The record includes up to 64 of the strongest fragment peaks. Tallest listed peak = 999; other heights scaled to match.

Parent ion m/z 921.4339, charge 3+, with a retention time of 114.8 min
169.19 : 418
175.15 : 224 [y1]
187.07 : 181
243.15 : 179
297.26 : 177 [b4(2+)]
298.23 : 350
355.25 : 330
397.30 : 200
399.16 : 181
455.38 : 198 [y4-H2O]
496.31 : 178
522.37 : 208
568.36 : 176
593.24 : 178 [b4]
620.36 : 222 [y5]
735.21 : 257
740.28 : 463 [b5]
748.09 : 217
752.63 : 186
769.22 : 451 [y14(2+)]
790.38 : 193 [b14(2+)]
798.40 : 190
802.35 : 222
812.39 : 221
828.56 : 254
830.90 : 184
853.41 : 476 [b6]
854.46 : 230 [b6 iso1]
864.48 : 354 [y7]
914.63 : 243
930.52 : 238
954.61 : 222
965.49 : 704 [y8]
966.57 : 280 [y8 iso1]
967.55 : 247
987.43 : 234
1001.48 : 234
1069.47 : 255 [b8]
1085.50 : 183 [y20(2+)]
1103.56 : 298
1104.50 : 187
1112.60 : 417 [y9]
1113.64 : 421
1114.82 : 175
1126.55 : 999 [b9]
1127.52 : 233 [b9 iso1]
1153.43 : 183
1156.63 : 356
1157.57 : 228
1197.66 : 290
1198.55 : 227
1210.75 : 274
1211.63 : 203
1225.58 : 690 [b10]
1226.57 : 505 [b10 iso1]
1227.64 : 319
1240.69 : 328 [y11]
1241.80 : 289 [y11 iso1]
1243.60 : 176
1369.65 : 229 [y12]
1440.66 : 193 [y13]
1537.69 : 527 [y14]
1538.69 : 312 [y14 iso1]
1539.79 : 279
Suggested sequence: C(nem)LHNFLTDGVPAEGAFTEDFQGLR
Est. probability: 99%
Mods: N-ethylmaleimide on C1
Elemental formula: C123H180N32O39S
Monoisotopic mass: 2761.2806 Da
Matched intensity: 50%
Cleavages seen: 15 of 23
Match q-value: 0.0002
Protein's organism: Homo sapiens
Residues whose order the peaks leave open: C1-N4, T7-D8, E18-D19, F20-L23

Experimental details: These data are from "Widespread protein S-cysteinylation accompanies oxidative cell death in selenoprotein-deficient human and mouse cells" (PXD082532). The study covers Homo sapiens and Mus musculus. Sample conditions: extract: in-gel tryptic digest. The digestion used trypsin. These are HCD spectra acquired on Orbitrap Fusion Lumos. Fragment m/z values are accurate only to about 0.5.